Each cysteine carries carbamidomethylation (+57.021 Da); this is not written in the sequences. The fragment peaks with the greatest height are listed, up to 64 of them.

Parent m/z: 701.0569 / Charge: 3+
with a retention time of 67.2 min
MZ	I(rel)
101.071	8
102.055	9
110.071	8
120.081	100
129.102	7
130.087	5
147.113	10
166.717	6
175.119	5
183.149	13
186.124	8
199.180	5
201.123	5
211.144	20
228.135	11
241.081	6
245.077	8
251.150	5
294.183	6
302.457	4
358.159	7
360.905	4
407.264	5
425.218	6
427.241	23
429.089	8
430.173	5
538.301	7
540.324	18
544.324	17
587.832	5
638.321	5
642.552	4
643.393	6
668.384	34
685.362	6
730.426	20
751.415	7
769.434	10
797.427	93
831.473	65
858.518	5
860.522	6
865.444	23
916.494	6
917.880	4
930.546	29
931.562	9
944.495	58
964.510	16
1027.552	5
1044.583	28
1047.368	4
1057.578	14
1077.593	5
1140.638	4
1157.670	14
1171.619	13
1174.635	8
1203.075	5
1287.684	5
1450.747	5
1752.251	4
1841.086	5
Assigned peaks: 101.071 imm Q, 102.055 imm E, 110.071 imm H, 120.081 imm F, 129.102 y1-H2O, 130.087 y1-NH3, 147.113 y1, 201.123 int VT, 228.135 int NL, 251.150 int HL, 294.183 y2, 407.264 y3, 427.241 b4, 540.324 b5, 544.324 y4, 643.393 y5, 668.384 b6, 730.426 y6, 769.434 a7, 797.427 b7, 831.473 y7, 930.546 y8, 944.495 b8, 964.510 y17-NH3++, 1027.552 y9-NH3, 1044.583 y9, 1057.578 b9, 1140.638 y10-NH3, 1157.670 y10, 1171.619 b10
Rank 1: RGVNLQEFLNVTSVHLFK, 99%
Mods: none; Elemental formula: C96H153N27O26; Theoretical neutral mass: 2100.1480 Da; Cleavages seen: 14 of 17; Neutral mass: 2100.149 Da; Order not shown by the fragments: R1-N4

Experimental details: Organism(s): Homo sapiens. The method of fragmentation was HCD.